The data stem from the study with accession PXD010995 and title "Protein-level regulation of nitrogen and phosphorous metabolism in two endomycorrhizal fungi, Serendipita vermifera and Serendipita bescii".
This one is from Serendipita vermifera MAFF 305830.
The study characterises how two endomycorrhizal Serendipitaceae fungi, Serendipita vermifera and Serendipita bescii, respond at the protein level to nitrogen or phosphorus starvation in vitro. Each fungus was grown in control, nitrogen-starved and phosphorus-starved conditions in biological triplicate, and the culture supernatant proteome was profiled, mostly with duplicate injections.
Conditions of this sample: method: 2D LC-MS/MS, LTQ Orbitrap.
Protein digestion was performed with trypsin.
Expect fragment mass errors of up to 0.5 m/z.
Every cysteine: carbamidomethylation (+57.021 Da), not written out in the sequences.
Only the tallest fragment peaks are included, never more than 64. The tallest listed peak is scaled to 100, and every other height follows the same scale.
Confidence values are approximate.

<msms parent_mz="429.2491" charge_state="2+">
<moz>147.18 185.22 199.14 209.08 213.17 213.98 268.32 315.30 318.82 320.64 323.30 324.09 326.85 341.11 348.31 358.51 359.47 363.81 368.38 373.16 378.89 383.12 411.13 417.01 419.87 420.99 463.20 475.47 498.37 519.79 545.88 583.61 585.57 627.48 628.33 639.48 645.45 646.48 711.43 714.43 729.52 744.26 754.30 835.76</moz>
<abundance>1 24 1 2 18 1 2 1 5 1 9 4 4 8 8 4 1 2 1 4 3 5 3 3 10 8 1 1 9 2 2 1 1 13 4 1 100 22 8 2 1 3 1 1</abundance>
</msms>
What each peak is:
  383.12 y_3 +VHK
  498.37 y_4 +D
  645.45 y_5 +F
  323.30 y_5++
  744.26 y_6 +V
  213.17 b_2 +LV
  711.43 b_6
  627.48 y_5-H2O
  185.22 a_2
  646.48 y_5 13C
Proposed peptide: LVFDVHK
Match confidence: confident
Elemental formula: C41H64N10O10; Precursor error: +3.4 ppm; Intensity explained: 68%; Cleavages seen: 5 of 6; Taxon: Serendipita vermifera; Observed mass: 856.484 Da; Stretches of unproven order: V5-H6